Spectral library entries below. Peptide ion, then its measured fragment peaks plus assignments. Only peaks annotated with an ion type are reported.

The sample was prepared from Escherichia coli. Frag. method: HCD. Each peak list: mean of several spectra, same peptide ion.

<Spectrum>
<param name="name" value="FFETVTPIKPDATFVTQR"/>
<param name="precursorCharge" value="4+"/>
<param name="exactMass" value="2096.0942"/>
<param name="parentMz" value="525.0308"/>
<mzs>1034.530 822.443 650.364 622.356 507.225 503.294 424.188 404.225 378.166 360.155 303.178 295.143 286.150 284.124 277.119 267.149 242.187 231.096 230.113 213.087 211.144 199.107 185.092 183.149 175.119 171.112 158.093 120.081</mzs>
<intensities>12 4 13 5 7 29 5 41 4 6 6 12 4 5 4 28 5 3 4 9 10 4 4 14 20 4 4 100</intensities>
<assignment>"y9" "y7" "y5" "int(PIKPDA)" "b4-H2O" "y4" "b3" "y3" "int(FET)" "int(FET-H2O)" "y2" "b2" "y2-NH3" "int(PDA)" "int(FE)" "a2" "int(IK)" "int(ET)" "int(TQ)" "int(PD)" "int(PI)" "int(TP)" "int(PD-CO)" "int(PI-CO)" "y1" "int(TP-CO)" "y1-NH3" "F immonium"</assignment>
</Spectrum>
Confidence: 99%